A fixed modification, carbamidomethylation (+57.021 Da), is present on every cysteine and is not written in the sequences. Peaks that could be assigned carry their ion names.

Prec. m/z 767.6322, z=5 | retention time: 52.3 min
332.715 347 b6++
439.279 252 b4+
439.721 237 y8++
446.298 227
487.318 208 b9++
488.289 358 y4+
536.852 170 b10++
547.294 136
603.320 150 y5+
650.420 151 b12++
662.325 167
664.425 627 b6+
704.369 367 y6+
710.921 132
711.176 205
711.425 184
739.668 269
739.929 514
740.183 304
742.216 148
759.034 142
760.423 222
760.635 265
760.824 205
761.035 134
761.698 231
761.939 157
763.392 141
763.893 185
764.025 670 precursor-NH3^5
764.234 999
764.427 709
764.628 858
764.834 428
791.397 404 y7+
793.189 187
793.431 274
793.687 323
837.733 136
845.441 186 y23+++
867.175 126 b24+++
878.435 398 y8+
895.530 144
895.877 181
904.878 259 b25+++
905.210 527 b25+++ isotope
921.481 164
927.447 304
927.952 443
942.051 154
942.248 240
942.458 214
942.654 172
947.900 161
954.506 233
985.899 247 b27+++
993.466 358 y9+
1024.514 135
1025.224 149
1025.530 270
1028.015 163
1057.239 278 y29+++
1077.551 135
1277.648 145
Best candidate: RGPKPKPLVVQVPTFARRSNVLTGLQDSSTDNRAK with an M+1 precursor
Chance of being right: 85%
Close rivals: other (15%)
Mods: none | Chemical formula: C166H282N54O50 | Intensity explained: 36% | Source protein: E3 SUMO-protein ligase CBX4 (CBX4, O00257) | Position in protein: 72-106 | Protein's organism: Homo sapiens

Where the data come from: Sampled organism(s): Homo sapiens. Sample details: strain: U2OS; treatment: hydroxyurea; time: 24 h; extract: His10-SUMO-2 conjugate purification (denaturing). The protein sample was treated with trypsin for digestion. Acquired with HCD fragmentation.